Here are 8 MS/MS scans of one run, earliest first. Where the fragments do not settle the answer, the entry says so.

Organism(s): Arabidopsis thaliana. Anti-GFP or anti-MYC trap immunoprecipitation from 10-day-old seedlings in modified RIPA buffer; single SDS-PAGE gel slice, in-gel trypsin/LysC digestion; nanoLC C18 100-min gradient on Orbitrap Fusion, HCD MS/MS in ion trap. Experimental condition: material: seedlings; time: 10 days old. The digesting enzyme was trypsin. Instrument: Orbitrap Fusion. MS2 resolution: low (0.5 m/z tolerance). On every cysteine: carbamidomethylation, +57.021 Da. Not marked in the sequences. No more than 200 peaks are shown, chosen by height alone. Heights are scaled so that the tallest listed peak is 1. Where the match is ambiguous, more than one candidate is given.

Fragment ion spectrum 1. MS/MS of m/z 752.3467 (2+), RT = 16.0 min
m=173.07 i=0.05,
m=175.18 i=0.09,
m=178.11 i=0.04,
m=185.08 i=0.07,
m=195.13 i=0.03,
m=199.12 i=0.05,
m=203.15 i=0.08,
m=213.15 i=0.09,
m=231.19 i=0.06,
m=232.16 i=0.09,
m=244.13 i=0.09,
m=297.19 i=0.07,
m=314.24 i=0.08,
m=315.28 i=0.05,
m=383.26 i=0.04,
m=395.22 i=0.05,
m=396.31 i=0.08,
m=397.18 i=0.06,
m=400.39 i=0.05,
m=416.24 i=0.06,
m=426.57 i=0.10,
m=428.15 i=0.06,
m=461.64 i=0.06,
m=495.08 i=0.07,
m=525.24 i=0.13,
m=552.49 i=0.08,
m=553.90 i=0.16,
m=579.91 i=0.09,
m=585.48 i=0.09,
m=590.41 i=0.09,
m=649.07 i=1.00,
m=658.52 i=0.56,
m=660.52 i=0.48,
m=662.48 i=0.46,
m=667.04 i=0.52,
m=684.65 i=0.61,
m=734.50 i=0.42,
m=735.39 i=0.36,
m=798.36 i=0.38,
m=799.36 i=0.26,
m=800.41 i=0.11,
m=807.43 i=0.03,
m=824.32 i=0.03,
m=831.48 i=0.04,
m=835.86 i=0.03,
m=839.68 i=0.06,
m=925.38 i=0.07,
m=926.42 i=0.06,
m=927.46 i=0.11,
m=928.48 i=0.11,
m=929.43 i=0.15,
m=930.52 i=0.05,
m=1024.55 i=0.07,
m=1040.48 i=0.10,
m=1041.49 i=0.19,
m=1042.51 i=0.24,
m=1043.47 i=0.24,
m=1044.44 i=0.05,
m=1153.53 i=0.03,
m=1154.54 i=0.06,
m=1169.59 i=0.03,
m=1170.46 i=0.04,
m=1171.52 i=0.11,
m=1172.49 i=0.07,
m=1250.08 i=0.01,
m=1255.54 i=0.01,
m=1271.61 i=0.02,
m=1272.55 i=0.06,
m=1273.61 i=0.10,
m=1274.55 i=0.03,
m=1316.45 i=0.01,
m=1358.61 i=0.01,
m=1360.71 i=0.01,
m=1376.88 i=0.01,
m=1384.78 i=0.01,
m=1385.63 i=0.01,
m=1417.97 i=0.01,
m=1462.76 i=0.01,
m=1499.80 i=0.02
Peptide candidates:
#1 IAEM(ox)LQHNSSDSR [30%]
#2 other [70%]
Ions assigned: {"660.52": "y11(2+)", "1043.47": "y9", "1040.48": "b9", "175.18": "y1", "244.13": "y2-H2O", "314.24": "b3", "297.19": "b3-NH3", "185.08": "b2", "925.38": "a8", "1044.44": "y9+i"}

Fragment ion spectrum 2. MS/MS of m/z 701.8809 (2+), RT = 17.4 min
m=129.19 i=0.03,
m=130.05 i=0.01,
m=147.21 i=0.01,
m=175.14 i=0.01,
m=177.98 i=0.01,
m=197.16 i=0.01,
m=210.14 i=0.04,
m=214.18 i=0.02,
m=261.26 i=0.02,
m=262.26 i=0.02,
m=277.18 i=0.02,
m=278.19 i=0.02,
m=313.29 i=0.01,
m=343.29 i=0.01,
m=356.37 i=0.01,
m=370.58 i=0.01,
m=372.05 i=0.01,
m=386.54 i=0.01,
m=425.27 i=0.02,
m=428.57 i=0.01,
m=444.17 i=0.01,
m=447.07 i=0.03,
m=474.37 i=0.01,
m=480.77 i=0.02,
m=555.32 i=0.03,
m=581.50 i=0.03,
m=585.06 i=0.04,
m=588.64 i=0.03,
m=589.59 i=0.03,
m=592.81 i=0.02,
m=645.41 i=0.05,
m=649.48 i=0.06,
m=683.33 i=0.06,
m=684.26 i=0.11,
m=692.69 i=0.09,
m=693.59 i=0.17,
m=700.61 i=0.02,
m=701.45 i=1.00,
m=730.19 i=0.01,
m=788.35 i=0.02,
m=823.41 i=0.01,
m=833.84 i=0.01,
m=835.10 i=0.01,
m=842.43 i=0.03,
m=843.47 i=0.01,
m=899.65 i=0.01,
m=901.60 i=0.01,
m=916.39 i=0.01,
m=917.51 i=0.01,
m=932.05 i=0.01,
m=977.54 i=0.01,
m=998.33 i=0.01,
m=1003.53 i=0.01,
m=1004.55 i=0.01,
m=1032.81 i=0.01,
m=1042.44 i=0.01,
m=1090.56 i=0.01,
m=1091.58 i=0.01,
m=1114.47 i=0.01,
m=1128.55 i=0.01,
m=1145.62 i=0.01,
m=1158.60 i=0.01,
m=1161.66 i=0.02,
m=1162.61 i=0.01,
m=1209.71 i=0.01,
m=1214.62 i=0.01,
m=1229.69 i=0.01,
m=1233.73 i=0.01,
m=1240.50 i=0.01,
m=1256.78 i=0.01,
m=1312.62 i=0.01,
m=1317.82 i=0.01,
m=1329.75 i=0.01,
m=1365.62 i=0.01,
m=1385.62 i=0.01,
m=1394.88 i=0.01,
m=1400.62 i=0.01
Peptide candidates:
#1 QIASSKPTGSEGLK [65%]
#2 other [35%]
Ions assigned: {"692.69": "precursor-H2O(2+)", "129.19": "y1-H2O", "842.43": "a9", "581.50": "y12(2+)", "788.35": "y8", "1161.66": "y12", "214.18": "a2", "1162.61": "y12+i", "916.39": "y9", "147.21": "y1", "1003.53": "y10", "313.29": "b3", "1090.56": "y11", "917.51": "y9+i", "1004.55": "y10+i", "1091.58": "y11+i"}

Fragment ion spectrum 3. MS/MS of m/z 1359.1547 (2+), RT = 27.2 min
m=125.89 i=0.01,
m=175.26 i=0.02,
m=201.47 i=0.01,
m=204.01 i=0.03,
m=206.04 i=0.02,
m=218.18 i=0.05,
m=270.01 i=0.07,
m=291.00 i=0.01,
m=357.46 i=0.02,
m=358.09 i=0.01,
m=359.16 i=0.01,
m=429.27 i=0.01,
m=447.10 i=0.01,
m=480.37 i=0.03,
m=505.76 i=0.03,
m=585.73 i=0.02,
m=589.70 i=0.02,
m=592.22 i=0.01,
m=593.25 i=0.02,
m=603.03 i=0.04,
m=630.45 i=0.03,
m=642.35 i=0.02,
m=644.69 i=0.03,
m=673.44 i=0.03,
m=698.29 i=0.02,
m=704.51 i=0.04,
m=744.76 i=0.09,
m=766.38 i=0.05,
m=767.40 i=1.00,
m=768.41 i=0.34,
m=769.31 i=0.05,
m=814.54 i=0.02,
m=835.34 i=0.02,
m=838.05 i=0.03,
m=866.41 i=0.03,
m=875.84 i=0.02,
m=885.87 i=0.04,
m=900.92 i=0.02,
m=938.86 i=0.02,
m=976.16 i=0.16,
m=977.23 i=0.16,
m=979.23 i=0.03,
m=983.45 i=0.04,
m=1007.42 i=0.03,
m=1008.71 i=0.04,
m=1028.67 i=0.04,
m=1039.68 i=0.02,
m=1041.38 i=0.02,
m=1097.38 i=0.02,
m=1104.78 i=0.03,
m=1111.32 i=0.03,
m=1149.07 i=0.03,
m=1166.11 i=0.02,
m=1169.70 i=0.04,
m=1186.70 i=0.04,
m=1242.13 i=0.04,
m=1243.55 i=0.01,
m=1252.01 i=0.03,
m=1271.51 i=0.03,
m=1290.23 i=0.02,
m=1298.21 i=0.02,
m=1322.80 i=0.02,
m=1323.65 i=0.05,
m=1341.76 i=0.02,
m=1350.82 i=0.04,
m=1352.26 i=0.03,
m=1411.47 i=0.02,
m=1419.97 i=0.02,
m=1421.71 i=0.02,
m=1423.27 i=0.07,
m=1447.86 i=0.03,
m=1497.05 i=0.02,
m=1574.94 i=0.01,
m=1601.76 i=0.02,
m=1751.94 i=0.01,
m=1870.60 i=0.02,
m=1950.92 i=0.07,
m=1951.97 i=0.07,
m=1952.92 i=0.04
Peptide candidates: no reliable match

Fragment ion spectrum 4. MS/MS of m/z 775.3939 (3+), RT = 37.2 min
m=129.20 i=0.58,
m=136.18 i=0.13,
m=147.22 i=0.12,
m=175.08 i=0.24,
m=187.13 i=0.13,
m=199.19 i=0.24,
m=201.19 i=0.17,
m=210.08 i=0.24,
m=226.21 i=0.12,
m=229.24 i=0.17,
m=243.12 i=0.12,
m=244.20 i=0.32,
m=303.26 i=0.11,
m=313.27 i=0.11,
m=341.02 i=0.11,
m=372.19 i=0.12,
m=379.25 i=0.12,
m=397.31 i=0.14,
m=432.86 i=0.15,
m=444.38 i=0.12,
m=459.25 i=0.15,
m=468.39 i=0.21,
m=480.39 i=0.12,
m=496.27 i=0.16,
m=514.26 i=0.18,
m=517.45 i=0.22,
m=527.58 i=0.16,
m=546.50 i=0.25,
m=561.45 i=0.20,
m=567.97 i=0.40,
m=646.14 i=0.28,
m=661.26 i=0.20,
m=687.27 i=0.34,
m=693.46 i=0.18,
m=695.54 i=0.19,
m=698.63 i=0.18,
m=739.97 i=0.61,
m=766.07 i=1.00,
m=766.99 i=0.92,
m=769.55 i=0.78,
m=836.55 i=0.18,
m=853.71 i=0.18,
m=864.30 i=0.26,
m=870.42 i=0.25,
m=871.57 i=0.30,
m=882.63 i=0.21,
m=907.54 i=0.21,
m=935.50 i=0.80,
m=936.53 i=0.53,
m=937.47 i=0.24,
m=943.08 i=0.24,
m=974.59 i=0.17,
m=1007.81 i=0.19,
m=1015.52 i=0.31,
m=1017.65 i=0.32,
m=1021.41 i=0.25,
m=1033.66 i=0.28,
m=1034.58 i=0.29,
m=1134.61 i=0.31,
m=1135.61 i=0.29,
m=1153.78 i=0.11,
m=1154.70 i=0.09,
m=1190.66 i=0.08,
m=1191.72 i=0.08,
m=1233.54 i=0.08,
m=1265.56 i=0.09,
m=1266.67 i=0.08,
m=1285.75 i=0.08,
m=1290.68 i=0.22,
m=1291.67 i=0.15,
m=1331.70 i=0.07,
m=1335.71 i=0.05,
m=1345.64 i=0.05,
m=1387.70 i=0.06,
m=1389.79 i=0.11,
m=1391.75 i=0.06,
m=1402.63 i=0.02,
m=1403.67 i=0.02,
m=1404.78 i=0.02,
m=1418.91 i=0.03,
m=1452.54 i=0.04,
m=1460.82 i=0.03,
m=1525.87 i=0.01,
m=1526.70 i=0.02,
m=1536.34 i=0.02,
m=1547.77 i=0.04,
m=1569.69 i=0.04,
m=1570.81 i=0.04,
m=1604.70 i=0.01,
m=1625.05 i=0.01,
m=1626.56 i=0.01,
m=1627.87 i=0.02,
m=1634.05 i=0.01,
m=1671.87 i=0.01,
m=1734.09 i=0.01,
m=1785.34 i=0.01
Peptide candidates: none found

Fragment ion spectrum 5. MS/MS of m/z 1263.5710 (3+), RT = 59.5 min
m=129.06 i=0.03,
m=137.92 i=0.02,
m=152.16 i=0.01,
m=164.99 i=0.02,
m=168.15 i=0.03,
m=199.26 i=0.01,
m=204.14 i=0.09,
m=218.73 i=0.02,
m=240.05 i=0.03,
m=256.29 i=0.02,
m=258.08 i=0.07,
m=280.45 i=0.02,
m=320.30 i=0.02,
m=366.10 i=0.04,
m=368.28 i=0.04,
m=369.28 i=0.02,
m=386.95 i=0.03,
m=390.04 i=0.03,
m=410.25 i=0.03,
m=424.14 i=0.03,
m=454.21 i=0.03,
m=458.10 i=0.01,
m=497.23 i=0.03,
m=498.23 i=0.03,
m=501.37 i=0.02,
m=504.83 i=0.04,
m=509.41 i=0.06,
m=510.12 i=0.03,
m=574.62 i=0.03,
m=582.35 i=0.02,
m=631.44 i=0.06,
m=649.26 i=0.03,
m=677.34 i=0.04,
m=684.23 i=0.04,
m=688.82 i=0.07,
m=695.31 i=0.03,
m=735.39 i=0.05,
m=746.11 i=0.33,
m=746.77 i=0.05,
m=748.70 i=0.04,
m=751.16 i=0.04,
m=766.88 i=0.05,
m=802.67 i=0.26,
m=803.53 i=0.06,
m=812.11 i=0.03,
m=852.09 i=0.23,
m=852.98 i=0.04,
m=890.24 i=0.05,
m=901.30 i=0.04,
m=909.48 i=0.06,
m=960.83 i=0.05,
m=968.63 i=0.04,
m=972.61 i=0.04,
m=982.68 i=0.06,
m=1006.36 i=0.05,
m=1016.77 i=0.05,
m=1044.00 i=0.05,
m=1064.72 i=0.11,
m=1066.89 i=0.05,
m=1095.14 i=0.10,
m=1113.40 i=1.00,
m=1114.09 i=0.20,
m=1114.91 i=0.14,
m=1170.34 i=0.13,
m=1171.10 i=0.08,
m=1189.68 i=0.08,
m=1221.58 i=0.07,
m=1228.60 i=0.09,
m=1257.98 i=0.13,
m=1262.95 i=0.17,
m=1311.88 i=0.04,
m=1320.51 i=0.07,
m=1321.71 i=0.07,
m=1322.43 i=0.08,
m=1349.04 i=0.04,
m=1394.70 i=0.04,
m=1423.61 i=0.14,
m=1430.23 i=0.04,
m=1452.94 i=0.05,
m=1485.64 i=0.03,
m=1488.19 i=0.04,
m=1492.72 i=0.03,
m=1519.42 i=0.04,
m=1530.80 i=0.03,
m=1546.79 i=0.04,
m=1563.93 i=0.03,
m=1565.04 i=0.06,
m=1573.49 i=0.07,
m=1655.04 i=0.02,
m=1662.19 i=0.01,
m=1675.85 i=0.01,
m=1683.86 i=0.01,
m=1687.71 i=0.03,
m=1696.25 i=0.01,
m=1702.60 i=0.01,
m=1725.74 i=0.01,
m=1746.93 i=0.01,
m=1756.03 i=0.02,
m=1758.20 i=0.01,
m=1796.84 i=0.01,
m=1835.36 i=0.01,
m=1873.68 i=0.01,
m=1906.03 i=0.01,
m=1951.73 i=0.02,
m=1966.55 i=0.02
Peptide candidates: none found

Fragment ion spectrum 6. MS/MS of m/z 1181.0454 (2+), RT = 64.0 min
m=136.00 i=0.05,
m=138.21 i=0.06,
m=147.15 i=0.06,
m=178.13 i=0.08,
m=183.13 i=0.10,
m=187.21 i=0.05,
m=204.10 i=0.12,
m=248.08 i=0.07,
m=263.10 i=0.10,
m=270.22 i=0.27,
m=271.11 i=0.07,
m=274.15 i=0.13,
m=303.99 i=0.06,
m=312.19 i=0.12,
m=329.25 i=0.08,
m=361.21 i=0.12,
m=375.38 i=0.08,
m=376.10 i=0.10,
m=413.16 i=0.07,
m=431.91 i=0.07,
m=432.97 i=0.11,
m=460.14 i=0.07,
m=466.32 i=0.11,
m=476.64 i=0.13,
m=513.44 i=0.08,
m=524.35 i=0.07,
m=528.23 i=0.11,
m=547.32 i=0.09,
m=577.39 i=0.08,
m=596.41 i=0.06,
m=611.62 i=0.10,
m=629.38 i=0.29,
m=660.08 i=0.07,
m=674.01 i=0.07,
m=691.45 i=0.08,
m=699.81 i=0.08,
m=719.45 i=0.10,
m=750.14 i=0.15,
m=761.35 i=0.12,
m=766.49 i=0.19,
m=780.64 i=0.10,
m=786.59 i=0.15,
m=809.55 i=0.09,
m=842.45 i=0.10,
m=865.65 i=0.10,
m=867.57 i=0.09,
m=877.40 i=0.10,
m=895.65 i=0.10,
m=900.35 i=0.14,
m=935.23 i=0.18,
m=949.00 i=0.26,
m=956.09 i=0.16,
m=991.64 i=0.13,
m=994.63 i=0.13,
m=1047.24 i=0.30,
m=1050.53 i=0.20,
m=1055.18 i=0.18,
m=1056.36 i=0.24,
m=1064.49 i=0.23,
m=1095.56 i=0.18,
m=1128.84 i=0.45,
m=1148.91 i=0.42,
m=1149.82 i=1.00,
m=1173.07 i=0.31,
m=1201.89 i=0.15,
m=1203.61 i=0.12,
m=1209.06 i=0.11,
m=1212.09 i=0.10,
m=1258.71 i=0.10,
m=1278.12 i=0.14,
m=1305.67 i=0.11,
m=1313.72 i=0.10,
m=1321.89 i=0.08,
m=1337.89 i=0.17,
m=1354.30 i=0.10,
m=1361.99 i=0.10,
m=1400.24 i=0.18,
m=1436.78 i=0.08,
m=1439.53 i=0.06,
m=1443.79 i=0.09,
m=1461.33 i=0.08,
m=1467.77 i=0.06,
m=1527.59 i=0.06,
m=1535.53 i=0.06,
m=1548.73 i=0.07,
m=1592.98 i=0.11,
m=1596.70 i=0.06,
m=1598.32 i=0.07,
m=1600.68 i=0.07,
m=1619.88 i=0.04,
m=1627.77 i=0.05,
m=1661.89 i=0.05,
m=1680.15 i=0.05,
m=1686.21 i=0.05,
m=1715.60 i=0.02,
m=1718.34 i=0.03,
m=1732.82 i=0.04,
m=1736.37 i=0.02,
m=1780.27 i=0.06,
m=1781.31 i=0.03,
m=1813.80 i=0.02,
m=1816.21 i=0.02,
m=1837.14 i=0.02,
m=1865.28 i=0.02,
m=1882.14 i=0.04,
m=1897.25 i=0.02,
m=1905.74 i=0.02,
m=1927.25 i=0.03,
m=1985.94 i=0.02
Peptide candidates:
#1 M(ox)DLTAEELKEEKDLAYSCLS [99%]
Ions assigned: {"1128.84": "b19(2+)", "1047.24": "b9", "629.38": "y5", "1056.36": "y9", "466.32": "y4", "1305.67": "b11", "376.10": "b3", "263.10": "b2", "1548.73": "b13", "136.00": "Imm-Y", "1661.89": "b14", "1732.82": "b15", "1813.80": "y15", "1715.60": "b15-NH3", "1985.94": "y17"}

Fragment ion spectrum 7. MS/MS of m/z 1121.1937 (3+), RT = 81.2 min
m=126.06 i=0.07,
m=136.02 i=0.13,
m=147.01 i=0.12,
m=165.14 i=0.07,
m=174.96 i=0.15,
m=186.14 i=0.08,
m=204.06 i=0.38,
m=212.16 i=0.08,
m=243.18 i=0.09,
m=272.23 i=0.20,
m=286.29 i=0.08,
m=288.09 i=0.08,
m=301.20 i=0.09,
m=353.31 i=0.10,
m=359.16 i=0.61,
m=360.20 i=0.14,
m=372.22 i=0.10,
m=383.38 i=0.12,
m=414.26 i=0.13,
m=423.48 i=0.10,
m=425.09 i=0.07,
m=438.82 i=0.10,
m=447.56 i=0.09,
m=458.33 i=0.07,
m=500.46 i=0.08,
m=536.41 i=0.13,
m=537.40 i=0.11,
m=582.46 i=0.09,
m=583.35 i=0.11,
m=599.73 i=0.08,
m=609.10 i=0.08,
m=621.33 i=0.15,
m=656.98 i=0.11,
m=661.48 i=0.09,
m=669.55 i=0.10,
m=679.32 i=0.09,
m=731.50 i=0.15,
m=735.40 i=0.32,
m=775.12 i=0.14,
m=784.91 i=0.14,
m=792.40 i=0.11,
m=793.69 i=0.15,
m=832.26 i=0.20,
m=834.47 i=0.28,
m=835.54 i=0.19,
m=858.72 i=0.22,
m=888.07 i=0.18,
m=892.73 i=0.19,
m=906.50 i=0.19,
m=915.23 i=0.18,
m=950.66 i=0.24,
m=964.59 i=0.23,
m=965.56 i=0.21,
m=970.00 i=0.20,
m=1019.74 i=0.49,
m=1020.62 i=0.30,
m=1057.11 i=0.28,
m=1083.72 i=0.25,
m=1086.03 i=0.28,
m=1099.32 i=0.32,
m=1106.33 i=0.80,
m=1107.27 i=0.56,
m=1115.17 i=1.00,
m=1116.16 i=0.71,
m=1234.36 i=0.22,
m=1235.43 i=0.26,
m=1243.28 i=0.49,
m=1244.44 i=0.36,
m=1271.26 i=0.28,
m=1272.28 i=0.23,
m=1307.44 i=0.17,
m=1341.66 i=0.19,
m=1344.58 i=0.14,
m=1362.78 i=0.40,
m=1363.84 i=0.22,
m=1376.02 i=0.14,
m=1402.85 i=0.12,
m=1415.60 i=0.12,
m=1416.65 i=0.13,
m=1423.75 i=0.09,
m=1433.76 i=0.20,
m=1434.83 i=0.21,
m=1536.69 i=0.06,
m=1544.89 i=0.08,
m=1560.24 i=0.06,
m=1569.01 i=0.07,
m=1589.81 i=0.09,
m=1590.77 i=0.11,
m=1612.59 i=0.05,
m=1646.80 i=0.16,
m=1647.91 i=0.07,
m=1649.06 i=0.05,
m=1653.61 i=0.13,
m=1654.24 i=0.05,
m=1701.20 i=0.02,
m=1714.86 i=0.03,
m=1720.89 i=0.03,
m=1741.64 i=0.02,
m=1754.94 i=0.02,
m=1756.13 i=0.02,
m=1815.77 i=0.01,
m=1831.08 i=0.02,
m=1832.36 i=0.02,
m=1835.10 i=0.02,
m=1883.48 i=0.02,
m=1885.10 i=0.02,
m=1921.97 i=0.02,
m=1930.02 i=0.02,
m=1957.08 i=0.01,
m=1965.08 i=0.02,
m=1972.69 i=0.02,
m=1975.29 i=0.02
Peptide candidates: unidentified

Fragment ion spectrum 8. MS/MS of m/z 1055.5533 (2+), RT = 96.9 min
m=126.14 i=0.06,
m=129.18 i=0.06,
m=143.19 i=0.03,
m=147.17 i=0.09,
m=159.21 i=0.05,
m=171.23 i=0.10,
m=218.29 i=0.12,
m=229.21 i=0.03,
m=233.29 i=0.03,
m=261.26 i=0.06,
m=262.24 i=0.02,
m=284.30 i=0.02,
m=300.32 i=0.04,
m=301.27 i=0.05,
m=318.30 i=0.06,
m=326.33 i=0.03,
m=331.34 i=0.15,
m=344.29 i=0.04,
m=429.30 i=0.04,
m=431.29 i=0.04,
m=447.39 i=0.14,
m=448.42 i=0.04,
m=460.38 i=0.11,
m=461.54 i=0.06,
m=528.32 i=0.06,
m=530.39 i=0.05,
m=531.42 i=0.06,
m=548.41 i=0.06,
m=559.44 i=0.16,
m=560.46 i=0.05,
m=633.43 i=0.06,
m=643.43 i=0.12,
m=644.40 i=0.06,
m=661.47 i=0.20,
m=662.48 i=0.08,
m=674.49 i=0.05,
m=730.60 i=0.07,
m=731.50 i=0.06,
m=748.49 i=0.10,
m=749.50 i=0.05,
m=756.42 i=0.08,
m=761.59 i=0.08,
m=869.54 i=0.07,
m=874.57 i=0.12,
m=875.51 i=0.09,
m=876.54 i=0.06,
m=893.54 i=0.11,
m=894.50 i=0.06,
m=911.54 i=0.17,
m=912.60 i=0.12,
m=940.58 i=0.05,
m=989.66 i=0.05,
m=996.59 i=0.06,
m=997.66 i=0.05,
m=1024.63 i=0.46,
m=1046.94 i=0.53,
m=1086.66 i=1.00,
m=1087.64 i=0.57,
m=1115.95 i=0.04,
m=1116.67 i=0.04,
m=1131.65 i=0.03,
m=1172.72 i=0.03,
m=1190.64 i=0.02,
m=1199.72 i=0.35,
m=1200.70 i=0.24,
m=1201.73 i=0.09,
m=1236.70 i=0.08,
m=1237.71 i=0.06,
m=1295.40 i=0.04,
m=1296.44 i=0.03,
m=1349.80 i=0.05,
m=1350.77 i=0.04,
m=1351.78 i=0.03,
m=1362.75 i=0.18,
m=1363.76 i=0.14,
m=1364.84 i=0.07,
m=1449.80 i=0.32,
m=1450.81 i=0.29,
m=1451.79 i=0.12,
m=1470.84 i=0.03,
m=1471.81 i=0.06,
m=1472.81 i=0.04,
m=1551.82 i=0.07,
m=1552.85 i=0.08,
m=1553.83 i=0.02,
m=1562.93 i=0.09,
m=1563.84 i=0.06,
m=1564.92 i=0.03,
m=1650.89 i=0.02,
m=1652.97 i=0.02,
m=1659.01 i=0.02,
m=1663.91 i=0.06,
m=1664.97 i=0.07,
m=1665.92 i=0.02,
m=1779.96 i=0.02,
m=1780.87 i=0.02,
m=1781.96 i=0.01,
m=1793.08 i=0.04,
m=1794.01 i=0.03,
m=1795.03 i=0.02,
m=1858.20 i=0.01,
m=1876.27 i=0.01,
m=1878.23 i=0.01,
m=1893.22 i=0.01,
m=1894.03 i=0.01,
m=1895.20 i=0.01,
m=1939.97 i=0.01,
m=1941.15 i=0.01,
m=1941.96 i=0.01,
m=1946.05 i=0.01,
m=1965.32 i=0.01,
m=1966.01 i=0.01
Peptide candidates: no confident match